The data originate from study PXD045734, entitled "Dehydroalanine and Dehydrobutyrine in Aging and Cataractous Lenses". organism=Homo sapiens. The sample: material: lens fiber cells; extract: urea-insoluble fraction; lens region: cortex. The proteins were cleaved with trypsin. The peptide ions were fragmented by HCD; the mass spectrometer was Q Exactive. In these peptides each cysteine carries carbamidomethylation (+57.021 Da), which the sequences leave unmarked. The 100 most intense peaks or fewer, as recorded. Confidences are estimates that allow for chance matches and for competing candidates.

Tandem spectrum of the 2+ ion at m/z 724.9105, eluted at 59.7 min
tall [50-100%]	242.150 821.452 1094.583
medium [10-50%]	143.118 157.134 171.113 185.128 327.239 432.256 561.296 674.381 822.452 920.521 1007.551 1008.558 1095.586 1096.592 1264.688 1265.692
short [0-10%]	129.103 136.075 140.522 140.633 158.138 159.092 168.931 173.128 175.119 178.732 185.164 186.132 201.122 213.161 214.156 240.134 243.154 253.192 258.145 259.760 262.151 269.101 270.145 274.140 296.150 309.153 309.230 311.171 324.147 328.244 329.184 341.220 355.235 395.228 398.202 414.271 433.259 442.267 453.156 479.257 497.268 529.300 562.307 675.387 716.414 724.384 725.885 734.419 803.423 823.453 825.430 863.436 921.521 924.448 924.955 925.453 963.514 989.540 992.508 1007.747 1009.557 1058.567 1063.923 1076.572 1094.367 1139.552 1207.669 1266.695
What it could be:
- IAGISGNKVFSVEK (80%)
- something else (20%)
Precursor neutral mass: 1447.806 Da
Peak annotations:
m/z 1007.551: y9
m/z 1094.583: y10
m/z 1207.669: y11
m/z 1264.688: y12
m/z 185.128: b2
m/z 242.150: b3
m/z 355.235: b4
m/z 442.267: b5
m/z 129.103: y1-18
m/z 258.145: y2-18
m/z 989.540: y9-18
m/z 1076.572: y10-18
m/z 157.134: a2
m/z 214.156: a3
m/z 327.239: a4
m/z 414.271: a5
m/z 143.118: internal GI-28
m/z 171.113: internal GI
m/z 173.128: internal IS-28
m/z 201.122: internal IS
m/z 329.184: internal AGIS
m/z 158.138: a2 13C
m/z 186.132: b2 13C
m/z 243.154: b3 13C
m/z 328.244: a4 13C
m/z 1008.558: y9 13C
m/z 1009.557: y9 13C2
m/z 1095.586: y10 13C
m/z 1096.592: y10 13C2
m/z 1265.692: y12 13C
m/z 1266.695: y12 13C2